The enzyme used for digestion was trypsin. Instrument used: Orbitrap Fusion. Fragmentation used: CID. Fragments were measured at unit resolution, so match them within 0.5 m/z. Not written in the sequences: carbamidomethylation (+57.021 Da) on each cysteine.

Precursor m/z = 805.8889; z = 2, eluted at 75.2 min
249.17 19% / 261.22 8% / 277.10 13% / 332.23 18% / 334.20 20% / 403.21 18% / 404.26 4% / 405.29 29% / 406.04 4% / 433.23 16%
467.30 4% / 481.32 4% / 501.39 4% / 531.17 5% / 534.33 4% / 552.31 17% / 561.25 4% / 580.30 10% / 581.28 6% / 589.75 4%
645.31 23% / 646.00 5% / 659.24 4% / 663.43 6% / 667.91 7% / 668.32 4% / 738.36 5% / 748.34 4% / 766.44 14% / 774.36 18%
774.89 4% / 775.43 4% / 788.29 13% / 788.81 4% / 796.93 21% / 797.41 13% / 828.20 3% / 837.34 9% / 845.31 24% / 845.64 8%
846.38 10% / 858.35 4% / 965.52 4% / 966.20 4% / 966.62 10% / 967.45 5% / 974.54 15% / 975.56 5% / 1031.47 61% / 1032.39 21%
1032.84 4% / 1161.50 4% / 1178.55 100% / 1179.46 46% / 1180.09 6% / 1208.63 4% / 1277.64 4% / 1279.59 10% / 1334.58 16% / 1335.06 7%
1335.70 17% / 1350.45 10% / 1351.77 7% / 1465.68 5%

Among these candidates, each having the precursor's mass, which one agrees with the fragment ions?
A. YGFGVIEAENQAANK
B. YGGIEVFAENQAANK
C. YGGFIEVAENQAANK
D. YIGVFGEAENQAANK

(D)
How many b and y ions match? 14 for A, 13 for B, 13 for C and 24 for D.

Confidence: high, 99%
Matched peaks:
1178.55 y(11)
1031.47 y(10)
1179.46 y(11) iso1
405.29 a(4)
845.31 y(8)
645.31 y(6)
796.93 precursor-H2O 2+
1032.39 y(10) iso1
334.20 b(3)
249.17 a(2)
774.36 y(7)
332.23 y(3)
403.21 y(4)
552.31 a(5)
1334.58 y(13)
433.23 b(4)
974.54 y(9)
766.44 b(7)
277.10 b(2)
580.30 b(5)
1279.59 b(12)
837.34 b(8)
261.22 y(2)
667.91 y(13) 2+
531.17 y(5)
975.56 y(9) iso1
738.36 a(7)
1161.50 y(11)-NH3
589.75 y(11) 2+
748.34 b(7)-H2O
1208.63 b(11)
1277.64 y(12)
404.26 y(4) iso1